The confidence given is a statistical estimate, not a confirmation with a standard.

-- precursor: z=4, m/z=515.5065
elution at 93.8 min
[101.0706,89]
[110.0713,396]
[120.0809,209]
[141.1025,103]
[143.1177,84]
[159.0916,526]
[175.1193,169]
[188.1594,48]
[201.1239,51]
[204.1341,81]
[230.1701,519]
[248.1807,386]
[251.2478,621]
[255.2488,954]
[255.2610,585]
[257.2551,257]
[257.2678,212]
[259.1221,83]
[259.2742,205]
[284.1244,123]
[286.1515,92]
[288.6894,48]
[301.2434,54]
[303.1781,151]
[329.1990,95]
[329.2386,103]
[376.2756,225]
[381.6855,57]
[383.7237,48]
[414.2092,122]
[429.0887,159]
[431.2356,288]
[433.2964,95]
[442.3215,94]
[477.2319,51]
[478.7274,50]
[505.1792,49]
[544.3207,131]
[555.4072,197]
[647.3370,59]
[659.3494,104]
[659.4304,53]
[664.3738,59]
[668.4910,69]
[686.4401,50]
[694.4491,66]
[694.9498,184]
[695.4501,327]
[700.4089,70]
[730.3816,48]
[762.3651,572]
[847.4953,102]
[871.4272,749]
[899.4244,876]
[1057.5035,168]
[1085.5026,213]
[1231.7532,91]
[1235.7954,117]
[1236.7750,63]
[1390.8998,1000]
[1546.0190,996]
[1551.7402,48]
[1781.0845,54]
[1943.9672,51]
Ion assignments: imm(Q) 101.0706; imm(H) 110.0713; imm(F) 120.0809; imm(W) 159.0916; y1 175.1193; cleaved tag 230.1701; internal PAD 284.1244; y2-17 286.1515; y2 303.1781; y3-17 414.2092; y3 431.2356; b2 477.2319; y4 544.3207; b4 647.3370; y5 659.3494; y6 730.3816; b5 762.3651; a6 871.4272; b6 899.4244; a7 1057.5035; b7 1085.5026
Match: [+229.1629]-C[+57.0215]SVADHWFPADLQQR (confidence 0.99)
PTMs: a TMT 6/10/11-plex tag on the N-terminus and carbamidomethylation on C1
Formula: C88[13C]4H136N25[15N]O26S
Calculated monoisotopic mass: 2057.9944 Da
Explained intensity: 40%
Bond coverage: 11 of 14
Observed mass: 2057.997 Da

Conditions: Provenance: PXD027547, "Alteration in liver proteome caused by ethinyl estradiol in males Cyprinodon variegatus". Organism(s): Cyprinodon variegatus. Sample conditions: run type: fraction series; material: liver; sex: male; TMT mix: 5 ethinyl estradiol 100 ng/L pools and 5 solvent control (DMSO) pools; time: 7 days exposure. Protease used: trypsin. Recorded on LTQ Orbitrap Elite.